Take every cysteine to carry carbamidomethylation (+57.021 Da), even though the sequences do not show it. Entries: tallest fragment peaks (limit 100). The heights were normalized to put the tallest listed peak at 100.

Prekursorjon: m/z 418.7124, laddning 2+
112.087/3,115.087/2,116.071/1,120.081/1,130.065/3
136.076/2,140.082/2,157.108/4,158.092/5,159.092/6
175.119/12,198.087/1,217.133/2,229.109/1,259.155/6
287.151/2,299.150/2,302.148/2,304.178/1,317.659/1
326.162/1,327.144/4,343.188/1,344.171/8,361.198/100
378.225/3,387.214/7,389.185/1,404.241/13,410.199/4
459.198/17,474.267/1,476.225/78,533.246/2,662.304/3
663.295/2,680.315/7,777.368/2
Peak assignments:
175.119 → y1 +R
533.246 → y4 +GDW
680.315 → y5 +F
304.178 → b2 +RF
361.198 → b3 +G
476.225 → b4 +D
662.304 → b5 +W
157.108 → y1-H2O
158.092 → y1-NH3
663.295 → y5-NH3
287.151 → b2-NH3
343.188 → b3-H2O
344.171 → b3-NH3
459.198 → b4-NH3
410.199 → precursor-NH3++
112.087 → imm(R-NH3)
120.081 → imm(F)
159.092 → imm(W)
Leading candidate: RFGDWR (prob. 0.98)
Chemical formula: C38H53N13O9 | Calculated mass: 835.4089 Da | Measured neutral mass: 835.410 Da | Order not shown by the fragments: none

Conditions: The sample analysed here came from Homo sapiens. Proteins were subjected to digestion with trypsin. How were the ions fragmented? By HCD.